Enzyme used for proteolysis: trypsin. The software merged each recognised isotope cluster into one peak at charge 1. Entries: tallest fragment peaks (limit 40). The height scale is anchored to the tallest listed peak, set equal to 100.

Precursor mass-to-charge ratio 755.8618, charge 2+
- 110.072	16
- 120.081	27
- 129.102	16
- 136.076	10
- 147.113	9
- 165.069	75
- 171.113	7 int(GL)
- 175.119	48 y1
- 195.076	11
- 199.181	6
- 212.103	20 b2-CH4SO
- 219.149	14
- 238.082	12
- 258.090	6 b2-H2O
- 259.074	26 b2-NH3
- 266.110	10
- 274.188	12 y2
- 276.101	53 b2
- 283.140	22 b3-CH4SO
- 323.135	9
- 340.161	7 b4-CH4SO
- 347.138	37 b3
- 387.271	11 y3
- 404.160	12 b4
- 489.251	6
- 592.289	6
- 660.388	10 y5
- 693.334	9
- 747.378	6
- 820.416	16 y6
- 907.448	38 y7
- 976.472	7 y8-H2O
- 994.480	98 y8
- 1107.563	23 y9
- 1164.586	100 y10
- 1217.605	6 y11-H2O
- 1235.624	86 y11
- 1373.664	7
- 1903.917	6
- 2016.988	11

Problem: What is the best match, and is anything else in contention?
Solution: M[Oxidation]QAGLSSC[Carbamidomethyl]C[Carbamidomethyl]LLVR, almost certain, 99%

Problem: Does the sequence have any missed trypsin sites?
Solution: It has none.

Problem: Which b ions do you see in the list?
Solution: b2, b3 and b4.